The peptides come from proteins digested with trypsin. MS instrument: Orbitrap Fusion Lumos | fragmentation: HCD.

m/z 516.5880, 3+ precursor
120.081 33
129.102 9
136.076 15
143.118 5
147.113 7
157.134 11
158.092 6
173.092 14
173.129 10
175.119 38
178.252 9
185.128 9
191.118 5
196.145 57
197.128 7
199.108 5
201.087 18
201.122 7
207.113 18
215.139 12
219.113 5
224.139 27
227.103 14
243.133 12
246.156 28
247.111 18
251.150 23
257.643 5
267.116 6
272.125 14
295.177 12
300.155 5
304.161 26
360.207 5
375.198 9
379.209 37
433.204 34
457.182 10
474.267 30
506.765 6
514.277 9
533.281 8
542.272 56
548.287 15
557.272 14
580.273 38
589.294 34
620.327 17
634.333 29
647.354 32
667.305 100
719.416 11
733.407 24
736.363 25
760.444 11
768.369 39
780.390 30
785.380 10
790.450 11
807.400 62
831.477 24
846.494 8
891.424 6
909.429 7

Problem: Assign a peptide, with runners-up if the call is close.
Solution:
#1 LHQYPELSFEER	99%

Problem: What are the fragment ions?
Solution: 175.12: y1; 304.16: y2; 433.20: y3; 580.27: y4; 667.31: y5; 780.39: y6; 909.43: y7; 251.15: b2; 379.21: b3; 542.27: b4; 768.37: b6; 158.09: y1-NH3; 891.42: y7-H2O; 514.28: a4; 120.08: imm. F; 136.08: imm. Y
Probable second peptide in the scan: AEAIVMLER (2+), giving 201.09: b2; 272.13: b3; 548.29: y4; 647.35: y5; 760.44: y6; 831.48: y7